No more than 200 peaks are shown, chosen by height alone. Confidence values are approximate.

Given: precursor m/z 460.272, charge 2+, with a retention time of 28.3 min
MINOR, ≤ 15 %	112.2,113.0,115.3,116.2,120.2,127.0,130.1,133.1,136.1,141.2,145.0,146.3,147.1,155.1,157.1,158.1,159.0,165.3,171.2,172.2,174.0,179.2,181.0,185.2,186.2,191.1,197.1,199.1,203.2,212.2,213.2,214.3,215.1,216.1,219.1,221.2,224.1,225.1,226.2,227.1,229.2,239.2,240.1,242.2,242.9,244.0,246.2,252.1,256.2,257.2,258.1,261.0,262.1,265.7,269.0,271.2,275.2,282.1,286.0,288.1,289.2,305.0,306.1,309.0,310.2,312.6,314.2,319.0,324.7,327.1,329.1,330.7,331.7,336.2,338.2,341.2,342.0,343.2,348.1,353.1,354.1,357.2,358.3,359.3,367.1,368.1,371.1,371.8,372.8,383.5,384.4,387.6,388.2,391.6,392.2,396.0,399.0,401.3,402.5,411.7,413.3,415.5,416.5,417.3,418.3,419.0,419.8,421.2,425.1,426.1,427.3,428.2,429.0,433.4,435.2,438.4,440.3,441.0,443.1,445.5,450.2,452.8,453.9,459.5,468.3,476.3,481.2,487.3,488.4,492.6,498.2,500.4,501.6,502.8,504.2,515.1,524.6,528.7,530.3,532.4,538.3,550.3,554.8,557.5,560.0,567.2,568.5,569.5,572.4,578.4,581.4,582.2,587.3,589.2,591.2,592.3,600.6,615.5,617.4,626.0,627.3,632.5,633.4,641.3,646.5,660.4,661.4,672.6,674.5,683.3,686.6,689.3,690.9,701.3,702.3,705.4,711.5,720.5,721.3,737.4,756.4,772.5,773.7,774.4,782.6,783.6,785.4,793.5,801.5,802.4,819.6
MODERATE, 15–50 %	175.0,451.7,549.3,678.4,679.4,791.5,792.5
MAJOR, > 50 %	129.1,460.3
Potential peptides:
1. KLENFIR	99%
Calculated monoisotopic mass: 918.5287 Da | Share of listed intensity explained: 30% | Organism: Methylorubrum extorquens | Order not shown by the fragments: none
Matched peaks: y1 175.0 | y2 288.1 | y3 435.2 | y4 549.3 | y5 678.4 | y6 791.5 | b2 242.2 | b2-H2O 224.1 | b2-NH3 225.1 | precursor-H2O^2 451.7 | F immonium 120.2 | y4 isotope 550.3 | y5 isotope 679.4 | y6 isotope 792.5

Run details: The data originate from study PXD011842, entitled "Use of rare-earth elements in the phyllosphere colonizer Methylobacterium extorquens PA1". The sample comes from Methylorubrum extorquens PA1. Conditions of this sample: strain: PA1; material: bacterial cells. enzyme=trypsin. Instrument: Orbitrap Fusion; fragmentation: HCD. The fragment scans are low resolution (about ±0.5 m/z).